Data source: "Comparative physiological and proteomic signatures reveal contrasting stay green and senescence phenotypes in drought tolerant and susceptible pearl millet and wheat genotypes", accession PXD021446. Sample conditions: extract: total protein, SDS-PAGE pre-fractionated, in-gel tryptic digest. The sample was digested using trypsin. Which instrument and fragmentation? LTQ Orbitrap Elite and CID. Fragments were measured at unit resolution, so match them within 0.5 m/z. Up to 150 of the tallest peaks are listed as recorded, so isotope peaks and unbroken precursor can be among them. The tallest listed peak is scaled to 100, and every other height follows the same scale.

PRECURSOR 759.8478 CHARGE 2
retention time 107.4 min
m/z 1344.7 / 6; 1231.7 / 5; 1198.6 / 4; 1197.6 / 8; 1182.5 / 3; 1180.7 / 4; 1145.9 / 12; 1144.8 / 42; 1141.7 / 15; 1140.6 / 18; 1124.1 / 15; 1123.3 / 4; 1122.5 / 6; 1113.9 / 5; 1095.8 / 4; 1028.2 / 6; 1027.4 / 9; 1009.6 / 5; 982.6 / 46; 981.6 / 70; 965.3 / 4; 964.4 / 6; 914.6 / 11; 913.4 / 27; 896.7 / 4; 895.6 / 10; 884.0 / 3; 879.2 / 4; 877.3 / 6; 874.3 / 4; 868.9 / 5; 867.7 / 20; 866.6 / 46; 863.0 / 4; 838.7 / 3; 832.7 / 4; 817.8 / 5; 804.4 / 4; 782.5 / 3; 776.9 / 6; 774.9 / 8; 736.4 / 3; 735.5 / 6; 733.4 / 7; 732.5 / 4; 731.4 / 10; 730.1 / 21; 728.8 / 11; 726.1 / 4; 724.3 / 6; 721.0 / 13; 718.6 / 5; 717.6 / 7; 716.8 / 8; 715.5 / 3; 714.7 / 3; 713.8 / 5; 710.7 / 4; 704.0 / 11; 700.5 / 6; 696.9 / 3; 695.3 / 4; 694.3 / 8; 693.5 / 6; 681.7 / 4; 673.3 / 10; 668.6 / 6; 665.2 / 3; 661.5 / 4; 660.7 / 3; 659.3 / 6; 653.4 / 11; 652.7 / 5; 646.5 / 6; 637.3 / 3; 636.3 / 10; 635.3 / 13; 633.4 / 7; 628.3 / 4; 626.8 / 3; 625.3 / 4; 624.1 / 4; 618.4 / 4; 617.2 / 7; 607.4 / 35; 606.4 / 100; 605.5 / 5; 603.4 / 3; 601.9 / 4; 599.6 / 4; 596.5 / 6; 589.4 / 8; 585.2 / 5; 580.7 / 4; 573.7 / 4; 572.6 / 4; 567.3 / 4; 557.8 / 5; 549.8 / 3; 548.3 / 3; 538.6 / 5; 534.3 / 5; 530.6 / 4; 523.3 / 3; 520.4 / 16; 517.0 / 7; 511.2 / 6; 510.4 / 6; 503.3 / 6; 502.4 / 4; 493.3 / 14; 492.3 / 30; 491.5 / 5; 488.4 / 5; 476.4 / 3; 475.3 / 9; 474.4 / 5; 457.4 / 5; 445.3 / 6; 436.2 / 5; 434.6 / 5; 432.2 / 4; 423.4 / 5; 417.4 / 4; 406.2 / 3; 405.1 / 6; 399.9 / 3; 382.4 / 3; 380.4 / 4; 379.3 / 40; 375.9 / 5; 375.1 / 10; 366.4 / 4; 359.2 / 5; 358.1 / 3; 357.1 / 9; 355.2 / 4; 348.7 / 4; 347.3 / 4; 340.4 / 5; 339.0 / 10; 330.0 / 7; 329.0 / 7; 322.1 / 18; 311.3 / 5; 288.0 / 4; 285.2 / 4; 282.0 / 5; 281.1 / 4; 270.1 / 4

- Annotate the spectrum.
    606.4 y5
  981.6 y8
  982.6 y8 isotope
  866.6 y7
  1144.8 y9
  379.3 y3
  607.4 y5 isotope
  492.3 y4
  913.4 b8
  867.7 y7 isotope
  322.1 y2
  1140.6 b10
  520.4 b5-H2O
  1141.7 b10 isotope
  635.3 b6-H2O
  1145.9 y9 isotope
  653.4 b6
  914.6 b8 isotope
  375.1 b4
  895.6 b8-H2O
  1027.4 b9
  357.1 b4-H2O
  475.3 y4-NH3
  589.4 y5-NH3
  1197.6 b11
  1344.7 b12
  1122.5 b10-H2O
  1231.7 y10
  270.1 b3-H2O
  1198.6 b11 isotope
  380.4 y3 isotope
  896.7 b8-H2O isotope
  476.4 y4-NH3 isotope

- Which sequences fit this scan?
  1. DDGSYDLFNLGFR: 99%